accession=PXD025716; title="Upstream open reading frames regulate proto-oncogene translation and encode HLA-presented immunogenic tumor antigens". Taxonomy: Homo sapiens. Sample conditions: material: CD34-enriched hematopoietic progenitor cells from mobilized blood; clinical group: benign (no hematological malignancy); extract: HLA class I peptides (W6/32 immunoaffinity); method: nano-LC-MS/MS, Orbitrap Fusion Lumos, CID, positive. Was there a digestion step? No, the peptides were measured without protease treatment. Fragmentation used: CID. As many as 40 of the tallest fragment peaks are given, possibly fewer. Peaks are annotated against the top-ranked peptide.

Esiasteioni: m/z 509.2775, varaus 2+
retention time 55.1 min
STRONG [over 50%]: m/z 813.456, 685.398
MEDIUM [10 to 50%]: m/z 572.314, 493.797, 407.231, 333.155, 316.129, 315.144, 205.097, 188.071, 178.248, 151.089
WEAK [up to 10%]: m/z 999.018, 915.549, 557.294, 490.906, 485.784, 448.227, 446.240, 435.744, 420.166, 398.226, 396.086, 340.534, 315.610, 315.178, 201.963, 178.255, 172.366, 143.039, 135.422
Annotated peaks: y1 at 205.097; y2 at 333.155; y3 at 446.240; b3 at 315.178; b6 at 572.314; b7 at 685.398; b8 at 813.456; b8++ at 407.231; y2-H2O at 315.144; y2-NH3 at 316.129; b8-H2O++ at 398.226
Candidate: GTRSGLIQW (confident, 99%)
PTMs: none
Molecular formula: C45H72N14O13
Calculated mass: 1016.5403 Da
Error: +0.1 ppm
Matched intensity: 60%
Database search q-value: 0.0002
From protein: Serine/threonine-protein kinase SMG1 (SMG1, Q96Q15)
Position in protein: 2199-2207
Protein's organism: Homo sapiens